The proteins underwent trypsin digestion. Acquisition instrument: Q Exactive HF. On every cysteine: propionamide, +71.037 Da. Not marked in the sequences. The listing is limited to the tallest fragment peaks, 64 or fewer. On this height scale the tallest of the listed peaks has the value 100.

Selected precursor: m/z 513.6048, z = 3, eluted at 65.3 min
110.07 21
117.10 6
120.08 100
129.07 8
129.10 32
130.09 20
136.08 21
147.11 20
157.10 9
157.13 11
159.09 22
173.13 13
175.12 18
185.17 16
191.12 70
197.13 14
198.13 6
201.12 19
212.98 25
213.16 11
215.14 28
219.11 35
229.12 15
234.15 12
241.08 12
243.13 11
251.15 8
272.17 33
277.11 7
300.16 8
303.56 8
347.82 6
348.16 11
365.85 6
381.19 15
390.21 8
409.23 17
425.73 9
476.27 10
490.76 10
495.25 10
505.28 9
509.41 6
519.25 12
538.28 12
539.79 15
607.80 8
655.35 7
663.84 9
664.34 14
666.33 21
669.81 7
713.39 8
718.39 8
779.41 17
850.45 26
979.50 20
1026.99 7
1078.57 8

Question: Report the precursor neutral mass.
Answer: By the relation M = (m/z − 1.00728) × 3, M is 1537.793 Da.

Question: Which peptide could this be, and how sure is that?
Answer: AFEIVEALQEHPR (0.99)

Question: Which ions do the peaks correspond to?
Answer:
Imm-F 120.08
a2 191.12
b2 219.11
y2 272.17
internal EI-CO 215.14
y7 850.45
Imm-H 110.07
y5 666.33
y8 979.50
internal VE-CO 201.12
y1 175.12
y6 779.41
y3 409.23
internal IV-CO 185.17
internal VE 229.12
y9 2+ 539.79
y4 538.28
internal EI 243.13
internal IV 213.16
b3 348.16
y7 2+ 425.73
internal VEA 300.16
y9 1078.57
y6 2+ 390.21

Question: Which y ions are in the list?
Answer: y1, y2, y3, y4, y5, y6, y7, y8 and y9.

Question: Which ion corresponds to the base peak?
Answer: Peak m/z 120.08 -> Imm-F: the immonium ion of phenylalanine.

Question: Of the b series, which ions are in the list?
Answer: b2 and b3.